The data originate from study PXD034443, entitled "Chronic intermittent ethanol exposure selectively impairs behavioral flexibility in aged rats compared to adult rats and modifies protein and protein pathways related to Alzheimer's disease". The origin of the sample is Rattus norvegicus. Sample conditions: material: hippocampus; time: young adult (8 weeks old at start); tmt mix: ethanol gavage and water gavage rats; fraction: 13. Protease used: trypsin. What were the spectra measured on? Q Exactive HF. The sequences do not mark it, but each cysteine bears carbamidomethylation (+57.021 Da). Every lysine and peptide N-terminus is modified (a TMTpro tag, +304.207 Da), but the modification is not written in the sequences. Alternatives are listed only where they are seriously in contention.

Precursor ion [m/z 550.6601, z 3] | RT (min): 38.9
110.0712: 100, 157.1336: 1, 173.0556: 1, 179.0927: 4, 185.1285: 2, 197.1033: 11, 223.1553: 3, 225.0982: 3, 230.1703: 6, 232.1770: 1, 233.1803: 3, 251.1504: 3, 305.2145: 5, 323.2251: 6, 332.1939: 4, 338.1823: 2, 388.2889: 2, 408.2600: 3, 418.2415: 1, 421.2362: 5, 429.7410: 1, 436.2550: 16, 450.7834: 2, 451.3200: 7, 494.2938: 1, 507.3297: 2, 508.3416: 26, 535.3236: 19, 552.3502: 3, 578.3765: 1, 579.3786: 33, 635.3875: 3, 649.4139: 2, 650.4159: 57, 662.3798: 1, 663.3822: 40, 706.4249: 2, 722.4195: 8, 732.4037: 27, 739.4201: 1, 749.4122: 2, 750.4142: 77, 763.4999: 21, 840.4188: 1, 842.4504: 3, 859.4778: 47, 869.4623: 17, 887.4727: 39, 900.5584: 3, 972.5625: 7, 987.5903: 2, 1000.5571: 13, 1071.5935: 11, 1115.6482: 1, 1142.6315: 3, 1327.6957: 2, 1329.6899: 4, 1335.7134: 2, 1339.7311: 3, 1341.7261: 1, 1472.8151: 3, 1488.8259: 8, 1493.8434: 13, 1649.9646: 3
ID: MVQSHLAAGK
Probability correct: 99%
PTMs: only the fixed ones
Formula: C60[13C]14H126N16[15N]4O19S
Theoretical neutral mass: 1648.9580 Da
Precursor mass error: +0.3 ppm
Observed mass: 1648.958 Da
Order taken from the database: none
Marked peaks: y1 (451.3200); y2 (508.3416); y3 (579.3786); y4 (650.4159); y5 (763.4999); y6 (900.5584); y6++ (450.7834); y7 (987.5903); y7++ (494.2938); y8 (1115.6482); b1 (436.2550); b2 (535.3236); b3 (663.3822); b4 (750.4142); b5 (887.4727); b6 (1000.5571); b7 (1071.5935); b8 (1142.6315); b4-H2O (732.4037); b5-H2O (869.4623); a1 (408.2600); a2 (507.3297); a3 (635.3875); a4 (722.4195); a5 (859.4778); a6 (972.5625); precursor (1649.9646); internal LA-CO (157.1336); internal LA (185.1285); internal SH-CO (197.1033); internal HL-CO (223.1553); internal SH (225.0982); internal HL (251.1504); internal SHL (338.1823); imm H (110.0712); intact tag (305.2145)